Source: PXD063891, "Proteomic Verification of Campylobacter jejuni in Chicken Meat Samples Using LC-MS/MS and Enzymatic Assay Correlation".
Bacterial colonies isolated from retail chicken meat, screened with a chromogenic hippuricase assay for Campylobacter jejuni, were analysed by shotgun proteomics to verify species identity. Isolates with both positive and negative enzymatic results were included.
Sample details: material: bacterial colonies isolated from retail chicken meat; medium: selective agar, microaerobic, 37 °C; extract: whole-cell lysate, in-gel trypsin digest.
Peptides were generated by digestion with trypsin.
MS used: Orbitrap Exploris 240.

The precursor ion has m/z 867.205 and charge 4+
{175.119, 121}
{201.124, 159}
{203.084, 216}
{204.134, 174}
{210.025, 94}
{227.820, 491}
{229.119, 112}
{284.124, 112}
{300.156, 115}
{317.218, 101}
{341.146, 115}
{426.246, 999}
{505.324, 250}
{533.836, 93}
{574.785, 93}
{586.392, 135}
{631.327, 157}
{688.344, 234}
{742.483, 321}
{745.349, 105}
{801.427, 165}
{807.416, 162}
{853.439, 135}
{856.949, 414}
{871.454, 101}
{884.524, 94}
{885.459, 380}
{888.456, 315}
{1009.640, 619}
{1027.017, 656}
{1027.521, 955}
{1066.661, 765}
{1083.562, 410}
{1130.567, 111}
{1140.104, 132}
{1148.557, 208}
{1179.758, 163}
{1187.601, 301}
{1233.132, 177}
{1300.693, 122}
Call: IGRESSDGRENLLSVVGPGEIIGELSLFDPGPR
P(correct): 90%
Alternatives: n/a
PTMs: none; Chemical formula: C150H245N43O51; Theoretical neutral mass: 3464.7900 Da; Cleavages seen: 13 of 32; Precursor neutral mass: 3464.791 Da; Residues whose order the peaks leave open: I1-D7, G8-V15, P18-E20, G23-E24, F28-D29, P30-P32
Fragment ions: 175.119 -> y(1) +R | 426.246 -> y(4) +PGP | 688.344 -> y(6) +FD | 801.427 -> y(7) +L | 888.456 -> y(8) +S | 1187.601 -> y(11) +GEL | 1300.693 -> y(12) +I | 745.349 -> b(7) | 807.416 -> b(15)(2+) | 856.949 -> b(16)(2+) +V | 885.459 -> b(17)(2+) +G | 1027.017 -> b(20)(2+) +PGE | 1083.562 -> b(21)(2+) +I | 1140.104 -> b(22)(2+) +I | 1233.132 -> b(24)(2+) +GE | 201.124 -> internal LS | 284.124 -> internal PGE | 300.156 -> internal GEI | 341.146 -> internal GPGE | 1027.521 -> b(20)(2+) isotope